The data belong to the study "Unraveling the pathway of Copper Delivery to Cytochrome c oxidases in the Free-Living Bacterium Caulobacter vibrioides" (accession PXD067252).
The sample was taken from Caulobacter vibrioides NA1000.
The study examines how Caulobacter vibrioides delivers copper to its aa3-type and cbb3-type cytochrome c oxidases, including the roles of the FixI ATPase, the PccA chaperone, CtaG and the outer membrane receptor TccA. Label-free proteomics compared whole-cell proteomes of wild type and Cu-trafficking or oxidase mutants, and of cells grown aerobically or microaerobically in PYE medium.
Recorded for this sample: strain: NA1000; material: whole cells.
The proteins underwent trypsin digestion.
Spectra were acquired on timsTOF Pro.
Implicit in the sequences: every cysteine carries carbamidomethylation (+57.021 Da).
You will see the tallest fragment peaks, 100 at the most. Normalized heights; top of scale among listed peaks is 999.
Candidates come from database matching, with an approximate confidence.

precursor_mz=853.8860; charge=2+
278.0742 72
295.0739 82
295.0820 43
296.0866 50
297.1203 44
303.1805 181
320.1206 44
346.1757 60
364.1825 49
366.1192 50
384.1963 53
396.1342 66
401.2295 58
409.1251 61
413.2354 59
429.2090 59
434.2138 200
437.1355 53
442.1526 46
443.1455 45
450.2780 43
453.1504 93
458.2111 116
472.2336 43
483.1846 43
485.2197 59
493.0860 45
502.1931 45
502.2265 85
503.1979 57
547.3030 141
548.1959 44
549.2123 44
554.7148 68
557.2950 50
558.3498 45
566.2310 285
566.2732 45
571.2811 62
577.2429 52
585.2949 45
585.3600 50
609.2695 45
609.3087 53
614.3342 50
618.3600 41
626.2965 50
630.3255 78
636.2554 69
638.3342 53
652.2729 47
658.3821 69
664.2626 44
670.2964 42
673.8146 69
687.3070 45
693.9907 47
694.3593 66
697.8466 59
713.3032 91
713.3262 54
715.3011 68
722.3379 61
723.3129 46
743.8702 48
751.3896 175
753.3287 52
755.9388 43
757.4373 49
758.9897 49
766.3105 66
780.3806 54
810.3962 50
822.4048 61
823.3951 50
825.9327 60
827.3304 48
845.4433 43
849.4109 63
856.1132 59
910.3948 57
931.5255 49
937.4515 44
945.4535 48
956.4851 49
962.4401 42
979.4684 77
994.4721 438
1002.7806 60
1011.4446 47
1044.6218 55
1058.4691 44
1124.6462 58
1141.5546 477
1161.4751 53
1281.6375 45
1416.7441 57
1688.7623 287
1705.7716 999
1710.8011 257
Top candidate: M[Oxidation]M[Oxidation]TGLFGGEGFIMQR
Assignment confidence: near certain
Close rivals: none close
Formula: C73H115N19O22S3
Mass error: -3.0 ppm
Matched intensity: 29%
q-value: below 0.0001
From protein: AIM24 family protein (CCNA_01172, A0A0H3C5S8)
Position in protein: 154-168
Taxon: Caulobacter vibrioides
Neutral mass: 1705.757 Da
Interpreted peaks: y2 at 303.18, y3 at 434.21, y4 at 547.30, y5 at 694.36, y6 at 751.39, y8 at 937.45, y9 at 994.47, y10 at 1141.55, y10++ at 571.28, y14++ at 780.38, b2 at 295.08, b4 at 453.15, b5 at 566.23, b6 at 713.30, b8 at 827.33, y13-H2O++ at 697.85
Apparently also in the isolation window: YQADGELAYILAPQR [z=2] - b6 at 664.26, b9 at 1011.44, y9 at 1044.62, y13 at 1416.74